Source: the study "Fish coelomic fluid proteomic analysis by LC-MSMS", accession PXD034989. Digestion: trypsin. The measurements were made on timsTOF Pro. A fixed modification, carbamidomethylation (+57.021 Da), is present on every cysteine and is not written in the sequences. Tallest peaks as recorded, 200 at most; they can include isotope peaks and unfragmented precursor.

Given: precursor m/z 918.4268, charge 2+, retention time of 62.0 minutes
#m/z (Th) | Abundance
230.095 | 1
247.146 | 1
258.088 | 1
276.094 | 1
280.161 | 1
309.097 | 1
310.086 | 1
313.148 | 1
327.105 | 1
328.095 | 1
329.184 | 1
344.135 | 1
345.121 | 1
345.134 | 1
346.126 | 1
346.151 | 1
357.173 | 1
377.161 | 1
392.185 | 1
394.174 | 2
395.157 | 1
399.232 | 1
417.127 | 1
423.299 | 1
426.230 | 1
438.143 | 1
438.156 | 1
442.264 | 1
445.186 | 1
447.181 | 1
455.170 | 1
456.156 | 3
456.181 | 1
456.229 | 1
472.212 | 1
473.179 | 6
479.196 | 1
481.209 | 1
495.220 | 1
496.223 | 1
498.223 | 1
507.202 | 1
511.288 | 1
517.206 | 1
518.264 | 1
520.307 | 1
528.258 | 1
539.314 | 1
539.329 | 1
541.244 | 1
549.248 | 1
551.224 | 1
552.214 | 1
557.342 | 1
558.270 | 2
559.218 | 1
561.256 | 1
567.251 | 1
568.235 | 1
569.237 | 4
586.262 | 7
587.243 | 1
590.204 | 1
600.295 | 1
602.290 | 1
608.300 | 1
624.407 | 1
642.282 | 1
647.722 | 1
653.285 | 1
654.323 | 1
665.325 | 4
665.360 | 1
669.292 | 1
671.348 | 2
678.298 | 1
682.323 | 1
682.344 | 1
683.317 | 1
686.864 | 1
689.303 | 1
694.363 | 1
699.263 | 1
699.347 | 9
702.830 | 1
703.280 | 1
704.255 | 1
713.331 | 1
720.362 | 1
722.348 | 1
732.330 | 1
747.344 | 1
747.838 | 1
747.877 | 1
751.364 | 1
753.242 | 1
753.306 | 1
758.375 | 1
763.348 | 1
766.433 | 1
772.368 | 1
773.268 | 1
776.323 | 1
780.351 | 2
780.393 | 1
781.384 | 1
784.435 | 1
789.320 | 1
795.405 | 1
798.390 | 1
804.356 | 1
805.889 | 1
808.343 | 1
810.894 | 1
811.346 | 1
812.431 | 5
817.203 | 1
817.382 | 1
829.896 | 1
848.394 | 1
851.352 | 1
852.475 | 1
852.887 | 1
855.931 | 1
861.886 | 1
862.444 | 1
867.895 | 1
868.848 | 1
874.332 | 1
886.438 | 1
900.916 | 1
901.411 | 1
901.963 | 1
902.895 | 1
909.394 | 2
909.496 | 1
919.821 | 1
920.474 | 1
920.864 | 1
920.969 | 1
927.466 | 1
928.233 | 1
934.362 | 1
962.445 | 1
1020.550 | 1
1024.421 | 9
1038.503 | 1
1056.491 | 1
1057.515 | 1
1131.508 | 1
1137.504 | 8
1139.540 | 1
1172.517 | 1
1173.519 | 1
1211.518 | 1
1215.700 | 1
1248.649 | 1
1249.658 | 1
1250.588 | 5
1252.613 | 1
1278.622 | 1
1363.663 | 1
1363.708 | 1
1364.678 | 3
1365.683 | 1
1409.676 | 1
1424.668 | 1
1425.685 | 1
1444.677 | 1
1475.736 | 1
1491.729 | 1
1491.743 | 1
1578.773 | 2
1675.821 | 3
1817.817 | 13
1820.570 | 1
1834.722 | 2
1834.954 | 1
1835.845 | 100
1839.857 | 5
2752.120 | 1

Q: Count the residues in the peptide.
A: It contains 16 residues.

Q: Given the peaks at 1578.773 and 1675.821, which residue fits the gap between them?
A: With a residue mass of 97.053, proline (P) matches the gap of 97.048.

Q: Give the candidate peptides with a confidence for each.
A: CPSQLLLDEDGLTCSK [99%]

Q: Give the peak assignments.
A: a2 at 230.095 | b2 at 258.088 | internal PSQ at 313.148 | b3 at 345.121 | b3 iso1 at 346.126 | y3 at 394.174 | internal PSQL at 426.230 | internal SQLL at 442.264 | a4 at 445.186 | b4-H2O at 455.170 | b4-NH3 at 456.156 | b4 at 473.179 | y4 at 495.220 | internal PSQLL at 539.314 | a5 at 558.270 | b5-NH3 at 569.237 | b5 at 586.262 | y5 at 608.300 | y6 at 665.325 | a6 at 671.348 | b6-NH3 at 682.323 | y12²⁺ at 682.344 | b6 at 699.347 | y7 at 780.351 | a7 at 784.435 | b7-NH3 at 795.405 | b7 at 812.431 | y15-NH3²⁺ at 829.896 | y8 at 909.394 | y9 at 1024.421 | b9 at 1056.491 | y10 at 1137.504 | b11-NH3 at 1211.518 | y11 at 1250.588 | y12 at 1363.663 | b13-H2O at 1424.668 | y13 at 1491.729 | y14 at 1578.773 | y15 at 1675.821 | prec at 1835.845

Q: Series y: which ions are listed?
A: y3, y4, y5, y6, y7, y8, y9, y10, y11, y12, y13, y14 and y15.

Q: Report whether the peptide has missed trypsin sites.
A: No.